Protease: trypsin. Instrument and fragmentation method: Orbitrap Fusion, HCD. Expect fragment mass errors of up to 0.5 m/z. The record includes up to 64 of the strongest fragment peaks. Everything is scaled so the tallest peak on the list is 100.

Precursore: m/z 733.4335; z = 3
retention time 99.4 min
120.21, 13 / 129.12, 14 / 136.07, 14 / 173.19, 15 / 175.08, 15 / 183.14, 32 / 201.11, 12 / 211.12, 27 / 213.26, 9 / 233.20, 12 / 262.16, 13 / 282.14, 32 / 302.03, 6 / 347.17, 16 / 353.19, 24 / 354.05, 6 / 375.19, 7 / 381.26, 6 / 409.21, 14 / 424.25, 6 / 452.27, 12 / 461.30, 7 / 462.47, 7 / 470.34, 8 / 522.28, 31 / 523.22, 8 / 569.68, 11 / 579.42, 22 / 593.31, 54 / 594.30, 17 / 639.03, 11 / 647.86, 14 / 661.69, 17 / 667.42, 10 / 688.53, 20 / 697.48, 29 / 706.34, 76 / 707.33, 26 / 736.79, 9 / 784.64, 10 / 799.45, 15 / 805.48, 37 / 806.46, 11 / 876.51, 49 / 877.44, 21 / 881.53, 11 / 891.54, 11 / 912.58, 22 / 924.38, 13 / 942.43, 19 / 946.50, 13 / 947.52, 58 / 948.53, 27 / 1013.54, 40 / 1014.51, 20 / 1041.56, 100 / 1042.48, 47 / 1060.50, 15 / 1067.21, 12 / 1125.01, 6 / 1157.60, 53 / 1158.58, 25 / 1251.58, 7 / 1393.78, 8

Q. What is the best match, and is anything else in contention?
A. FGGIPRQVSVPLAAVLAIYAR - almost certain, 99%

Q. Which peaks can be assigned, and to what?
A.
- 175.08: y1
- 409.21: y3
- 522.28: y4
- 593.31: y5
- 706.34: y6
- 805.48: y7
- 876.51: y8
- 947.52: y9
- 1060.50: y10
- 1157.60: y11
- 579.42: y11(2+)
- 912.58: y17(2+)
- 262.16: b3
- 375.19: b4
- 942.43: b9
- 1041.56: b10
- 569.68: b11(2+)
- 1251.58: b12
- 661.69: b13(2+)
- 1393.78: b14
- 697.48: b14(2+)
- 347.17: a4
- 136.07: imm(Y)
- 523.22: y4 iso1
- 594.30: y5 iso1
- 707.33: y6 iso1
- 806.46: y7 iso1
- 877.44: y8 iso1
- 948.53: y9 iso1
- 1042.48: b10 iso1
- 1158.58: y11 iso1